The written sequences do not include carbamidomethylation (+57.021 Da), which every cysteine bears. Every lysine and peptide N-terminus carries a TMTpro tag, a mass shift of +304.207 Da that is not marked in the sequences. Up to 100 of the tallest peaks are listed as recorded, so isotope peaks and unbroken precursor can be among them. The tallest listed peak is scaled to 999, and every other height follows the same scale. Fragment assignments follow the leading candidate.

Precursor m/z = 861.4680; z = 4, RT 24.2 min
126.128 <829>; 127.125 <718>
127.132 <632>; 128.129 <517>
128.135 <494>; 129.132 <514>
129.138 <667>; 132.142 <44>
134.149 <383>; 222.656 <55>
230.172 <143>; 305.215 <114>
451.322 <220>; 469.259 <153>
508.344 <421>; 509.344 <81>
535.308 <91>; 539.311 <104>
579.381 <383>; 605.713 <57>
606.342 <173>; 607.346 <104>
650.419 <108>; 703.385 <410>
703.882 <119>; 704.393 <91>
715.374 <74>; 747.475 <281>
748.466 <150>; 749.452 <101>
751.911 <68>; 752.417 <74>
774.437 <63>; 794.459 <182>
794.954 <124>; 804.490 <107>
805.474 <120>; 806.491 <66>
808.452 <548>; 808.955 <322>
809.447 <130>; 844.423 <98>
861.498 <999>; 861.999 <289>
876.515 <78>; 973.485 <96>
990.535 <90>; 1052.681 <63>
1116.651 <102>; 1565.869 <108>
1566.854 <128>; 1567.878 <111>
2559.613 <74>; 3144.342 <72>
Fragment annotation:
| m/z | ion |
|---|---|
| 126.128 | reporter |
| 127.125 | reporter |
| 127.132 | reporter |
| 128.129 | reporter |
| 128.135 | reporter |
| 129.132 | reporter |
| 129.138 | reporter |
| 132.142 | reporter |
| 134.149 | reporter |
| 305.215 | whole tag |
| 451.322 | y1 |
| 469.259 | b7+++ |
| 508.344 | y2 |
| 509.344 | y2 isotope |
| 539.311 | b9+++ |
| 579.381 | y3 |
| 650.419 | y4 |
| 703.385 | b7++ |
| 703.882 | b7++ isotope |
| 715.374 | b4 |
| 747.475 | y5 |
| 751.911 | b8++ |
| 752.417 | b8++ isotope |
| 804.490 | y6 |
| 808.452 | b9++ |
| 808.955 | b9++ isotope |
| 844.423 | b5 |
Candidate: SEGHEEKPLPPAQSQTQEGGPAAGK - 0.99
Modified residues: only the fixed ones | Formula: C130[13C]21H243N35[15N]6O49 | Monoisotopic mass: 3441.8310 Da | Precursor error: +3.5 ppm | Bonds covered: 11 of 24 | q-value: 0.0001 | Protein match: Microtubule-associated protein 6 (Map6, Q7TSJ2) | Organism: Mus musculus | Order not shown by the fragments: S1-H4, E6-K7, P10-G19
Looks chimeric with: TEAPAAAGPEAK [z=2] - b2 535.308, b3 606.342, b5 774.437, y5 805.474, y6 876.515

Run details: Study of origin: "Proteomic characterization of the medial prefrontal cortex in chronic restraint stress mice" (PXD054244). Derived from Mus musculus. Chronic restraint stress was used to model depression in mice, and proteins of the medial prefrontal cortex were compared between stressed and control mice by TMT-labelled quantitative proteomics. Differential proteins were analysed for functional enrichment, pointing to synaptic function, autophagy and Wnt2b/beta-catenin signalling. Sample conditions: material: medial prefrontal cortex. Enzyme: trypsin. What were the spectra measured on? Orbitrap Fusion Lumos.